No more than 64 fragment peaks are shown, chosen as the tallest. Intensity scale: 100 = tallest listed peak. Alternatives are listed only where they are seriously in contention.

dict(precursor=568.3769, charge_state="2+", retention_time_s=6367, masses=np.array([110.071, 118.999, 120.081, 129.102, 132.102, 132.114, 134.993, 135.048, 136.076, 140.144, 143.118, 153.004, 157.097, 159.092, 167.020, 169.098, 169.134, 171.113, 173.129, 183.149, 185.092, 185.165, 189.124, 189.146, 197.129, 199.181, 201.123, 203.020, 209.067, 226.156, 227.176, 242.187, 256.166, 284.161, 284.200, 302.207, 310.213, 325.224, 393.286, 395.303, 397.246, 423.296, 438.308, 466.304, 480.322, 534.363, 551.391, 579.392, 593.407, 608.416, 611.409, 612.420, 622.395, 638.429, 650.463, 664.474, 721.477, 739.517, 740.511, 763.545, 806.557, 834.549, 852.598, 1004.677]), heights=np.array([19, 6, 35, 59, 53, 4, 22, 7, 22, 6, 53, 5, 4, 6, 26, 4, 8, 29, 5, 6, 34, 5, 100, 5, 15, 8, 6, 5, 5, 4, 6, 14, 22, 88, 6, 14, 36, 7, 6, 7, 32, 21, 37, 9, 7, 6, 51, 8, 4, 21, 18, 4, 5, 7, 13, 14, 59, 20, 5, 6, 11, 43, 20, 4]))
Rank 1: [Acetyl]-AAVLKPVLLGL, probability 99%
Molecular formula: C55H98N12O13 | Precursor error: +1.4 ppm | Protein: Programmed cell death protein 2-like (PDCD2L, Q9BRP1) | Measured neutral mass: 1134.739 Da | Order taken from the database: A1-A2, V7-L8
Ions assigned: 132.102 y1 +L, 189.124 y2 +G, 302.207 y3 +L, 611.409 y6 +PVL, 739.517 y7 +K, 852.598 y8 +L, 185.092 b2 +[Acetyl]-AA, 284.161 b3 +V, 397.246 b4 +L, 622.395 b6 +KP, 834.549 b8 +VL, 171.113 y2-H2O, 157.097 a2, 256.166 a3, 310.213 int(PVL), 325.224 int(KPV), 423.296 int(PVLL), 438.308 int(VLKP), 480.322 int(PVLLG)

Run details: Organisms in this study: Escherichia coli and Homo sapiens. Digestion protocol: none (no protease). MS2 spectra: HCD, acquired on Orbitrap Exploris 480.